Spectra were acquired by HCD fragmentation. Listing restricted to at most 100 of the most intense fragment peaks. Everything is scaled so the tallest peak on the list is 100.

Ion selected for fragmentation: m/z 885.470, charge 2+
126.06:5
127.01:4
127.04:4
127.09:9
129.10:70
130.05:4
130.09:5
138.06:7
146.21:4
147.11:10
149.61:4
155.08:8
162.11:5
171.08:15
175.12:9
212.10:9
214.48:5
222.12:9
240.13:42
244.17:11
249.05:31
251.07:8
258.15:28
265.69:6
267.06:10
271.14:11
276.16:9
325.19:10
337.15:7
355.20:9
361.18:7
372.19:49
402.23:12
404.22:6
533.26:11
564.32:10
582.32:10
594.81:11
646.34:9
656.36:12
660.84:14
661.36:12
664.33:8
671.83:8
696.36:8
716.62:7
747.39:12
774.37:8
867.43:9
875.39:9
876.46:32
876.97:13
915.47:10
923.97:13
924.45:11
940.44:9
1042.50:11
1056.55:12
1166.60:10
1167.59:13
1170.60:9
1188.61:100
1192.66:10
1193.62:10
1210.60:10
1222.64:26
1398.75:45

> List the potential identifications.
EKNPLPSKETIEQEK (very high)

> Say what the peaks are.
1188.61 y10, 129.10 y1-H2O, 372.19 b3, 1398.75 y12, 240.13 b2-H2O, 876.46 prec-H2O^2, 258.15 b2, 747.39 y6, 656.36 internal-PSKETI, 594.81 y10^2, 533.26 y4, 147.11 y1, 325.19 internal-NPL, 582.32 b5, 564.32 b5-H2O, 1170.60 y10-H2O, 646.34 y5, 276.16 y2, 212.10 internal-NP, 404.22 y3, 130.09 y1-NH3